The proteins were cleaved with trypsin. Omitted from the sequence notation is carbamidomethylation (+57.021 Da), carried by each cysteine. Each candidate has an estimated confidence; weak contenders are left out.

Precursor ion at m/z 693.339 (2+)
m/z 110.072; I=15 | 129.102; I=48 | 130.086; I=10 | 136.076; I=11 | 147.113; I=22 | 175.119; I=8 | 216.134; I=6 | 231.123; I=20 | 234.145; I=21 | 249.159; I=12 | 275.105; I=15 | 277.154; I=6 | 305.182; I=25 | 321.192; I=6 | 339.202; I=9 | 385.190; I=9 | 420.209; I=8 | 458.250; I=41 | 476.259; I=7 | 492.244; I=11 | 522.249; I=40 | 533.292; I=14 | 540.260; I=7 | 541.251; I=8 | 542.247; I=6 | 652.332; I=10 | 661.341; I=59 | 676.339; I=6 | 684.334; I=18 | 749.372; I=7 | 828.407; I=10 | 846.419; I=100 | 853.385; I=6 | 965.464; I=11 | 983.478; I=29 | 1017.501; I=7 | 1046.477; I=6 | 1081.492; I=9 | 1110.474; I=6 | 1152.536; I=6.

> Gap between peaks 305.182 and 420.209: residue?
The gap amounts to 115.027; the matching residue is aspartate (D) at residue mass 115.027.

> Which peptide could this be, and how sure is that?
* [Formyl]-VM[Oxidation]KHPTDLDASK - fairly high, 85%
* other - very low, 15%

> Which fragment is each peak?
147.11 y1+ +K
234.15 y2+ +S
305.18 y3+ +A
420.21 y4+ +D
533.29 y5+ +L
749.37 y7+ +TD
846.42 y8+ +P
983.48 y9+ +H
492.24 y9++
275.11 b2+ +[Formyl]-VM[Oxidation]
540.26 b4+ +KH
853.39 b7+ +PTD
1081.49 b9+ +LD
541.25 b9++
1152.54 b10+ +A
129.10 y1-H2O+
130.09 y1-NH3+
216.13 y2-H2O+
828.41 y8-H2O+
965.46 y9-H2O+
339.20 b3-CH4SO+
385.19 b3-H2O+
476.26 b4-CH4SO+
522.25 b4-H2O+
1017.50 b9-CH4SO+
661.34 p-CH4SO++
684.33 p-H2O++
542.25 PTDLD internal
110.07 Imm-H

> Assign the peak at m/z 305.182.
Ion: y3+. m/z: 305.182. Corresponds to the last 3 residues (ASK), charge 1+.

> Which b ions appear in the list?
b2, b4, b7, b9 and b10.